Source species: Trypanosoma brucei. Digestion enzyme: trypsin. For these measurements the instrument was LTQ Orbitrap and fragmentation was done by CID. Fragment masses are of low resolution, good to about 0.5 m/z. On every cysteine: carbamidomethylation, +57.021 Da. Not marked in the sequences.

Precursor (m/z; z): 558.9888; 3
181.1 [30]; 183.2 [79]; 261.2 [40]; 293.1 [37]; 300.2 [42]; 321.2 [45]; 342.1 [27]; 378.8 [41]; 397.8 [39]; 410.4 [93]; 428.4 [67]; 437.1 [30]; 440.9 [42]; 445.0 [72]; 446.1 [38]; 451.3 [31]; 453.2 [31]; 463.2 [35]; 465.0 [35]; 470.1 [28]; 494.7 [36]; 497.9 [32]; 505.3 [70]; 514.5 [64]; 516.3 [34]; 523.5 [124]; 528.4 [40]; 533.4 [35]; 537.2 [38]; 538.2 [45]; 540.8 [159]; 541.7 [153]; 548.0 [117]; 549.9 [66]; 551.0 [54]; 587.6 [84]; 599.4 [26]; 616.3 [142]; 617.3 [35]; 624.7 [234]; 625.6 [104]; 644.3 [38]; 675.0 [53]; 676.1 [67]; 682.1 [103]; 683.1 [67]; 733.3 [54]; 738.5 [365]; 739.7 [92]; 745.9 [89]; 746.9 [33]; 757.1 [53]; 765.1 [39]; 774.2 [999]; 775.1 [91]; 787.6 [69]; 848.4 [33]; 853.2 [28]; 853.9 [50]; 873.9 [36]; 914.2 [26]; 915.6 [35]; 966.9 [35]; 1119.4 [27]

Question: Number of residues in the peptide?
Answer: 15 residues.

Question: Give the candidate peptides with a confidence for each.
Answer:
  KAIDLFNEKEVLGAK, probability 99%

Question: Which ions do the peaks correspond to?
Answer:
624.7 → y11++
682.1 → y12++
738.5 → y13++
774.2 → y14++
428.4 → b4
183.2 → b2-NH3
410.4 → b4-H2O
523.5 → b5-H2O
616.3 → y6 or y11-NH3++

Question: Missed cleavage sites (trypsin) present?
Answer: Yes, 2; the enzyme did not cut after K1 and K9.

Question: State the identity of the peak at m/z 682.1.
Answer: The ion observed at m/z 682.1 is y12++. It represents the last 12 residues (DLFNEKEVLGAK), charge 2+.

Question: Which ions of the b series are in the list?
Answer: b4.